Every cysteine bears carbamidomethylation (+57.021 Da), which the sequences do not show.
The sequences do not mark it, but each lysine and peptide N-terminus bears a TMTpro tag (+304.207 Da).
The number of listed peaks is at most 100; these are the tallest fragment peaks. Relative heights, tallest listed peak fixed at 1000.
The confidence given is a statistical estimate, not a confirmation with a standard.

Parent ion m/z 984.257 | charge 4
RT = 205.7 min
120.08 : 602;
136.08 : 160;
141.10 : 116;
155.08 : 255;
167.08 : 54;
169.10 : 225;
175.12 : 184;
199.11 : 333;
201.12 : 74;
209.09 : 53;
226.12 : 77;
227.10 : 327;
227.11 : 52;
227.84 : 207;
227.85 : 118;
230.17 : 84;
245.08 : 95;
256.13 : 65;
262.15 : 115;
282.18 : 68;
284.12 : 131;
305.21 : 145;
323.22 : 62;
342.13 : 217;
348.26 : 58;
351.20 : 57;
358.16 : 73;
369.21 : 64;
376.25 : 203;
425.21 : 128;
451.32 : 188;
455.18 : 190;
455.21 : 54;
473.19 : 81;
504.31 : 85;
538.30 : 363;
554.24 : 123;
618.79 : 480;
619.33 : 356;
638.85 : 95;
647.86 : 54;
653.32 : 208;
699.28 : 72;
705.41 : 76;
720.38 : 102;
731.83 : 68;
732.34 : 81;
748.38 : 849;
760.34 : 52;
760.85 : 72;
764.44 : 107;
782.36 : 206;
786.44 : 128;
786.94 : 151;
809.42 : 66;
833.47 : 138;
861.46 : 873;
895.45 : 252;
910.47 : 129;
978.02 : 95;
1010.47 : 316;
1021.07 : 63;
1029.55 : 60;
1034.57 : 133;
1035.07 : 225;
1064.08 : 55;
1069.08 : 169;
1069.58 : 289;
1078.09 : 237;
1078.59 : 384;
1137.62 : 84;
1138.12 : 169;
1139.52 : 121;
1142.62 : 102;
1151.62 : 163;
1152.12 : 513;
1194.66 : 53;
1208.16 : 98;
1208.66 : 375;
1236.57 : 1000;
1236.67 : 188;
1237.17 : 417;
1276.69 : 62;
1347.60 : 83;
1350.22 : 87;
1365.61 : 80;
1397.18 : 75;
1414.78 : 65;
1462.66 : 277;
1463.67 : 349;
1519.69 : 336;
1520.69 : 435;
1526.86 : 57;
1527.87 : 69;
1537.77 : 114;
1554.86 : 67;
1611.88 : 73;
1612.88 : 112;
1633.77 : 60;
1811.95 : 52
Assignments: 175.12: y1+ | 262.15: y2+ | 425.21: y3+ | 538.30: y4+ | 653.32: y5+ | 782.36: y6+ | 895.45: y7+ | 1010.47: y8+ | 1139.52: y9+ | 1236.57: y10+ | 618.79: y10++ | 1365.61: y11+ | 1462.66: y12+ | 731.83: y12++ | 1519.69: y13+ | 760.34: y13++ | 376.25: b1+ | 504.31: b2+ | 619.33: b3+ | 748.38: b4+ | 861.46: b5+ | 1029.55: b7+ | 786.44: b12++ | 978.02: b16++ | 1034.57: b17++ | 1078.09: b18++ | 1151.62: b19++ | 1208.16: b20++ | 1236.67: b21++ | 1347.60: y11-H2O+ | 1069.08: b18-H2O++ | 1069.58: b18-NH3++ | 1276.69: b22-NH3++ | 348.26: a1+ | 720.38: a4+ | 833.47: a5+ | 141.10: internal PA-CO | 155.08: internal GP | 169.10: internal PA | 199.11: internal PE-CO | 201.12: internal LS | 209.09: internal PE-H2O | 226.12: internal PQ | 227.10: internal PE | 245.08: internal DE | 282.18: internal IPA | 284.12: internal GPE | 342.13: internal PED | 358.16: internal DEI | 369.21: internal PALS | 455.21: internal DEIP | 473.19: internal DLED | 699.28: internal PEDLED | 120.08: Imm-F | 136.08: Imm-Y | 305.21: tag ion | 732.34: y12++ 13C | 760.85: y13++ 13C | 786.94: b12++ 13C | 1035.07: b17++ 13C | 1078.59: b18++ 13C | 1237.17: b21++ 13C | 1463.67: y12+ 13C | 1520.69: y13+ 13C
Suggested sequence: AQDEIPALSVSRPQTGLSFLGPEPEDLEDLYSR
ID confidence: near certain
Competing matches: none found
Explained intensity: 78% | From protein: 26S proteasome regulatory subunit 6B (PSMC4, P43686) | Position in protein: 11-43 | Species: Homo sapiens

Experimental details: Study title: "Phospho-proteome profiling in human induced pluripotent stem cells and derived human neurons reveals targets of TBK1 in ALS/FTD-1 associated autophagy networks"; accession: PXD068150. Origin (species): Homo sapiens. Recorded for this sample: method: TMTpro 18-plex, Orbitrap HCD MS2. Proteins were digested with trypsin. Fragmentation type: HCD.